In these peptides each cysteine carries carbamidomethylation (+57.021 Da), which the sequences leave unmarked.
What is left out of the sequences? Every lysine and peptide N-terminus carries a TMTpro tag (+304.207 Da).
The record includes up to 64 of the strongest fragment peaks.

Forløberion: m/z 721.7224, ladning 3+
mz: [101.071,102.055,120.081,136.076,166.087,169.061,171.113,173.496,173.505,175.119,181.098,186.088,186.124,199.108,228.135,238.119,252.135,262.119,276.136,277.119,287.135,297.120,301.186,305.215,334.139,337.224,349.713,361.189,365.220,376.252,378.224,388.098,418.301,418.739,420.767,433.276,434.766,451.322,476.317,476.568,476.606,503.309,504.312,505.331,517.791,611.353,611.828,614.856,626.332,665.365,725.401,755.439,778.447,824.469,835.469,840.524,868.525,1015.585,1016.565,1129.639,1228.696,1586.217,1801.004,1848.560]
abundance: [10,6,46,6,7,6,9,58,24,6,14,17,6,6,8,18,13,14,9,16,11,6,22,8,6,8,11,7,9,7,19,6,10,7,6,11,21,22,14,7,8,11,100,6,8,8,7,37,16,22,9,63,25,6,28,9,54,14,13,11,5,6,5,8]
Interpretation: AGAPPGLFNVVQGGAATGQF
Certainty: fairly confident, 90%
Modified residues: only the fixed ones; Calculated mass: 2162.1445 Da; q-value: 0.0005; Species: Mus musculus; Peptide ends: one end was not made by the enzyme; Order not fixed by the main ion series: P4-G6, V11-Q19
Fragment assignments: {"Imm-Q": 101.071, "Imm-F": 120.081, "y1": 166.087, "internal-GGA": 186.088, "internal-PPG": 252.135, "y2-H2O": 276.136, "y2-NH3": 277.119, "internal-TGQ": 287.135, "intact tag": 305.215, "y3-NH3": 334.139, "internal-FNV": 361.189, "internal-PPGL": 365.220, "b1": 376.252, "b2": 433.276, "a3": 476.317, "b3": 504.312, "internal-PPGLFN": 626.332, "b6": 755.439, "a7": 840.524, "b7": 868.525, "b8": 1015.585, "b9": 1129.639, "b10": 1228.696}

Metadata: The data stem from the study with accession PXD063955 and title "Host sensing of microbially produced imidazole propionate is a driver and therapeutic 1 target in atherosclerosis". The sample originates from Mus musculus. Digested with trypsin. The spectra come from Orbitrap Fusion, and fragmentation was by HCD.